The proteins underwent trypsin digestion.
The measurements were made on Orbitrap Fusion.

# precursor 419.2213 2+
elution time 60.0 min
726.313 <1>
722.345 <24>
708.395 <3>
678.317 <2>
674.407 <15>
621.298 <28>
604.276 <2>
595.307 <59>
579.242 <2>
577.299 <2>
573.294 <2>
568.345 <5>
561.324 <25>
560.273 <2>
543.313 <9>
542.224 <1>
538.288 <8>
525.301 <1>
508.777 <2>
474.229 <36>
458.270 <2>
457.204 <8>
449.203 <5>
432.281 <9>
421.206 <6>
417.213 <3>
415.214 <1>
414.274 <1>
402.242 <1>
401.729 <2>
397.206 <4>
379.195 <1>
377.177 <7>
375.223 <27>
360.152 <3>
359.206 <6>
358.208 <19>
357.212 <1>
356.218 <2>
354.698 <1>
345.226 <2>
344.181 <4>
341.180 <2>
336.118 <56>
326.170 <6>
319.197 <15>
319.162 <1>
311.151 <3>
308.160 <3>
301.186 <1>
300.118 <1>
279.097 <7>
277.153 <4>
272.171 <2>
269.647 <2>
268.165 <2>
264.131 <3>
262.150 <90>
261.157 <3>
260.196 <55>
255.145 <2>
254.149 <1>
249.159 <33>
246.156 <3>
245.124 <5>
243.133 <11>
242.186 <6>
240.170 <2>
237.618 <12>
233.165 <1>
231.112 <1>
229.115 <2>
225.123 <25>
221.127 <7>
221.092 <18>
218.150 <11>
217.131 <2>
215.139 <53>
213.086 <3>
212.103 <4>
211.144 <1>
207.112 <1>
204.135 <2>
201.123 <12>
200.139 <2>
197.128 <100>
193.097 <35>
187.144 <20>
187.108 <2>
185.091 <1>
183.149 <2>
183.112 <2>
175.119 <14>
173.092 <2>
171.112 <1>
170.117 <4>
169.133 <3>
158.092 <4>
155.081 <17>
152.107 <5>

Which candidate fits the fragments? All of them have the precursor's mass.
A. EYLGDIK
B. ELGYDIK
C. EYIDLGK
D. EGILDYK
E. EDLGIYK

Option B.

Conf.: 0.99
Peak assignments: 595.307 [y5], 336.118 [internal GYD], 260.196 [y2], 215.139 [a2], 375.223 [y3], 225.123 [b2-H2O], 243.133 [b2], 538.288 [y4], 242.186 [y2-H2O], 449.203 [internal LGYD], 708.395 [y6], 269.647 [y4 2+], 577.299 [y5-H2O], 357.212 [y3-H2O], 354.698 [y6 2+]
Probable second peptide in the scan: ITFPDSR/2 at m/z 418.22, with 175.119 [y1], 262.150 [y2], 377.177 [y3], 474.229 [y4], 621.298 [y5], 722.345 [y6]